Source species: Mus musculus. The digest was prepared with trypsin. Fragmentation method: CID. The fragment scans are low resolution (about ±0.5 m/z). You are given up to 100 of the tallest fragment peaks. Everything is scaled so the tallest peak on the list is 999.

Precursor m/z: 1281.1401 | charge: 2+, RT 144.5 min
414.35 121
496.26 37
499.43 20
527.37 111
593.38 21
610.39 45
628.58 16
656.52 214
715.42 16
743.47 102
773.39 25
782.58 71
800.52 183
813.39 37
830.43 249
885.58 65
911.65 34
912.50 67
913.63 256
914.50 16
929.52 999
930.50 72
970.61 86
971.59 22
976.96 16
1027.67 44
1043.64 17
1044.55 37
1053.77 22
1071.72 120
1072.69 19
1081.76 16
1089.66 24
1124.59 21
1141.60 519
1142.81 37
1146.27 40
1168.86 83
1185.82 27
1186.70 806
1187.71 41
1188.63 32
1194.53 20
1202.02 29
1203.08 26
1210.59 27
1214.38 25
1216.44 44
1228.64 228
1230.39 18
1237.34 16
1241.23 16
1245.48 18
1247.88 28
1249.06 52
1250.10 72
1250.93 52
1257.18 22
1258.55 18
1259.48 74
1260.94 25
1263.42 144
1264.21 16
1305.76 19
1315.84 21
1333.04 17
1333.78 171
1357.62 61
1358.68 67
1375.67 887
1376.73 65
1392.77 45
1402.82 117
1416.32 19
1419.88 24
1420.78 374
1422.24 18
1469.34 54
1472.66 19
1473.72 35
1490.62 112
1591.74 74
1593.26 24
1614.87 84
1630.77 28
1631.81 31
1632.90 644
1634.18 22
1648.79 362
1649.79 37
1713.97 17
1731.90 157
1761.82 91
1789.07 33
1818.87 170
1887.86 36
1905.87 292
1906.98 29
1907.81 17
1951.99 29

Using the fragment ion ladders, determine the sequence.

With m/z 1281.1401 and charge 2+, the precursor has a neutral mass of 2560.266 Da.

y series read C-terminus first; origin at water plus a proton (19.018):
y ion 496.26: +477.24 = an unassigned stretch
y ion 610.39: +114.13 = N
y ion 773.39: +163.00 = Y
y ion 830.43: +57.04 = G
y ion 929.52: +99.09 = V
y ion 1044.55: +115.03 = D
y ion 1141.60: +97.05 = P
y ion 1228.64: +87.04 = S
y ion 1375.67: +147.03 = F
y ion 1490.62: +114.95 = D
y ion 1591.74: +101.12 = T
y ion 1648.79: +57.05 = G
y ion 1761.82: +113.03 = L/I
y ion 1818.87: +57.05 = G
y ion 1905.87: +87.00 = S
From: last y ion; to: whole peptide (MH+); difference: 655.40 = an unassigned stretch

The b series goes from the N-terminus, and its starting value is a proton (1.007):
b2 414.35: +413.34 = a gap consistent with A + L/I, or P + S, after taking off the terminal +229.16
b3 527.37: +113.02 = L/I
b4 656.52: +129.15 = E
b5 743.47: +86.95 = S
b6 800.52: +57.05 = G
b7 913.63: +113.11 = L/I
b8 970.61: +56.98 = G
b9 1071.72: +101.11 = T
b10 1186.70: +114.98 = D
b11 1333.78: +147.08 = F
b12 1420.78: +87.00 = S
b14 1632.90: +212.12 = a gap consistent with D + P, or L/I + V
b15 1731.90: +99.00 = V
b16 1789.07: +57.17 = G
b17 1951.99: +162.92 = Y

These steps get as far as [413.34]LESGLGTDFSPDVGYN[477.24], leaving the gaps open. L stands for leucine or isoleucine, which have the same mass.

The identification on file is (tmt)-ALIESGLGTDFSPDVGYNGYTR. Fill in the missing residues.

413.34: (tmt)-AL, 413.284 by calculation
477.24: GYTR, 477.234 by calculation
Calculated mass 2560.265 Da; observed 2560.266 Da.

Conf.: confident, 99%
Fragment matches: 414.35 b(2) | 496.26 y(4) | 499.43 a(3) | 527.37 b(3) | 593.38 y(5)-NH3 | 610.39 y(5) | 656.52 b(4) | 743.47 b(5) | 773.39 y(6) | 782.58 b(6)-H2O | 800.52 b(6) | 813.39 y(7)-NH3 | 830.43 y(7) | 885.58 a(7) | 912.50 y(8)-NH3 | 913.63 b(7) | 914.50 b(7) isotope | 929.52 y(8) | 930.50 y(8) isotope | 970.61 b(8) | 971.59 b(8) isotope | 1044.55 y(9) | 1053.77 b(9)-H2O | 1071.72 b(9) | 1072.69 b(9) isotope | 1124.59 y(10)-NH3 | 1141.60 y(10) | 1186.70 b(10) | 1187.71 b(10) isotope | 1210.59 y(11)-H2O | 1228.64 y(11) | 1315.84 b(11)-H2O | 1333.78 b(11) | 1357.62 y(12)-H2O | 1358.68 y(12)-NH3 | 1375.67 y(12) | 1376.73 y(12) isotope | 1392.77 a(12) | 1402.82 b(12)-H2O | 1420.78 b(12) | 1472.66 y(13)-H2O | 1473.72 y(13)-NH3 | 1490.62 y(13) | 1591.74 y(14) | 1614.87 b(14)-H2O | 1630.77 y(15)-H2O | 1631.81 y(15)-NH3 | 1632.90 b(14) | 1648.79 y(15) | 1649.79 y(15) isotope | 1713.97 b(15)-H2O | 1731.90 b(15) | 1761.82 y(16) | 1789.07 b(16) | 1818.87 y(17) | 1887.86 y(18)-H2O | 1905.87 y(18) | 1906.98 y(18) isotope | 1951.99 b(17)